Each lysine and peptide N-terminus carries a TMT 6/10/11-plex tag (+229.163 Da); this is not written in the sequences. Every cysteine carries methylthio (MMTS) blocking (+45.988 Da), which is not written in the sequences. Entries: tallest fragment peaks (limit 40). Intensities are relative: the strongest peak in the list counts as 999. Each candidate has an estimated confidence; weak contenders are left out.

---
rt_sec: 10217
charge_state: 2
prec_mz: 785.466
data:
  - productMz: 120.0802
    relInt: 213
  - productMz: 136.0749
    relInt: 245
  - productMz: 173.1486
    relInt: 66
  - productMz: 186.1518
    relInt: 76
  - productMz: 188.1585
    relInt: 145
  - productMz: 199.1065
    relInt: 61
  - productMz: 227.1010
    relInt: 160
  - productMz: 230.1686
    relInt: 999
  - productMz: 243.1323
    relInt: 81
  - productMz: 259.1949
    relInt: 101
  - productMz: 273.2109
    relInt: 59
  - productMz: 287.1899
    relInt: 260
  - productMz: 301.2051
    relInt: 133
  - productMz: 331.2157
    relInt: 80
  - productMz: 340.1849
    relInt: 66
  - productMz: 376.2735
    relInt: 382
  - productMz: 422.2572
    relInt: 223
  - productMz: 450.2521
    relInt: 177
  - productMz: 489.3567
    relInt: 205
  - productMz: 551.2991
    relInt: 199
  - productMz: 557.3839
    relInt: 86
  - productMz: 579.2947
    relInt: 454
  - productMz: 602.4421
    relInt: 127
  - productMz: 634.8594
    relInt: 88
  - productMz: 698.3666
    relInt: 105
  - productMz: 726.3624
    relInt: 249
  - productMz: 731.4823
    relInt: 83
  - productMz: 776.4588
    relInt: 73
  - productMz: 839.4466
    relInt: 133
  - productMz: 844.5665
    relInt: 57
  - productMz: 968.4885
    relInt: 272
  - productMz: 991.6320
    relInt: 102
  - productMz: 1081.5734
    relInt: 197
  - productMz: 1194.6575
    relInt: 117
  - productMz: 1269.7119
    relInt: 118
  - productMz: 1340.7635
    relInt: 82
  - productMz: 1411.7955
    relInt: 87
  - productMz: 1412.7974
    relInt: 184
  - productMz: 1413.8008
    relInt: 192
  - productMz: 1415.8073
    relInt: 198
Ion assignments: [(120.0802, "imm. F"), (136.0749, "imm. Y"), (230.1686, "tag ion"), (243.1323, "internal LE"), (259.1949, "a1"), (287.1899, "b1"), (376.2735, "y1"), (422.2572, "a2"), (450.2521, "b2"), (489.3567, "y2"), (551.2991, "a3"), (579.2947, "b3"), (602.4421, "y3"), (698.3666, "a4"), (726.3624, "b4"), (731.4823, "y4"), (776.4588, "precursor-18(2+)"), (839.4466, "b5"), (844.5665, "y5"), (968.4885, "b6"), (991.6320, "y6"), (1081.5734, "b7"), (1194.6575, "b8")]
Proposed peptide: GYEFLEILK
Assignment confidence: high
Next best: none close
Theoretical neutral mass: 1568.9220 Da | Matched intensity: 73% | Bond coverage: 8 of 8 | Observed mass: 1568.917 Da | Peptide ends: one end was not made by the enzyme

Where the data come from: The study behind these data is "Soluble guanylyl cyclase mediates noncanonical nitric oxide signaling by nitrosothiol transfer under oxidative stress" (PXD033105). Organisms in this study: Mus musculus and Rattus norvegicus. Protein digestion was performed with trypsin. Run on Q Exactive HF.